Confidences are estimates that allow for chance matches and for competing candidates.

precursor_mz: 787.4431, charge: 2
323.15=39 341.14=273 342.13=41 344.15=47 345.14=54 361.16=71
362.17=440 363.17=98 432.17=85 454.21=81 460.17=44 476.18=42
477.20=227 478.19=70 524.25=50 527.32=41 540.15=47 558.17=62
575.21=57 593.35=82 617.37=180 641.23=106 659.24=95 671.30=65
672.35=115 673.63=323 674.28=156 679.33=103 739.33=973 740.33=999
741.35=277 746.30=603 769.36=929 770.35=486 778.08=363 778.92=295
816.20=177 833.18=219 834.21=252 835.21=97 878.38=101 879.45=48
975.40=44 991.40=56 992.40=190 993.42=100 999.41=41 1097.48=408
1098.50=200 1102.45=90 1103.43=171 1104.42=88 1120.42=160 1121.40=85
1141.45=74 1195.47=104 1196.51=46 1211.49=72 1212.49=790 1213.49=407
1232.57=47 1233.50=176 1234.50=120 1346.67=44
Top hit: NLLIQNK[Label:2H(4)]PGDDPNK[Label:2H(4)], firm, 99%
Modifications: a SILAC label on K7 and a SILAC label on K14 | Mass error: +0.3 ppm | Share of listed intensity explained: 51% | Bond coverage: 8 of 13 | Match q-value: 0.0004 | From protein: Nuclear pore complex protein Nup214 (NUP214, P35658) | Taxon: Homo sapiens | Measured neutral mass: 1572.872 Da
Peak identities: {"y3": 362.17, "y4": 477.20, "y7": 746.30, "y8": 878.38, "y9": 992.40, "y10": 1120.42, "y11": 1233.50, "y11²⁺": 617.37, "y12": 1346.67, "y12²⁺": 673.63, "b3": 341.14, "b4": 454.21, "b10": 1097.48, "b11": 1212.49, "y3-H2O": 344.15, "y3-NH3": 345.14, "y4-NH3": 460.17, "y5-NH3": 575.21, "y9-NH3": 975.40, "y10-H2O": 1102.45, "y10-NH3": 1103.43, "b3-H2O": 323.15, "b6-NH3": 679.33, "b11-NH3": 1195.47, "p-H2O²⁺": 778.08, "y3 13C": 363.17, "y4 13C": 478.19, "y8 13C": 879.45, "y9 13C": 993.42, "b10 13C": 1098.50, "y10-NH3 13C": 1104.42, "y10 13C": 1121.40, "b11-NH3 13C": 1196.51, "b11 13C": 1213.49, "y11 13C": 1234.50}

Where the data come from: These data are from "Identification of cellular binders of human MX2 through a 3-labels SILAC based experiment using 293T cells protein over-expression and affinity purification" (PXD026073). Taxon: Homo sapiens. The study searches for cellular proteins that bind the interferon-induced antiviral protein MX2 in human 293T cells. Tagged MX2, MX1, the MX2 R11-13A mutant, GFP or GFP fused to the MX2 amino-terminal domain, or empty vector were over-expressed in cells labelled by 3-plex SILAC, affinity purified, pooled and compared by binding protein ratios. Proteolytic enzyme: trypsin. Acquisition was done on LTQ Orbitrap Velos. Fragments were measured at unit resolution, so match them within 0.5 m/z.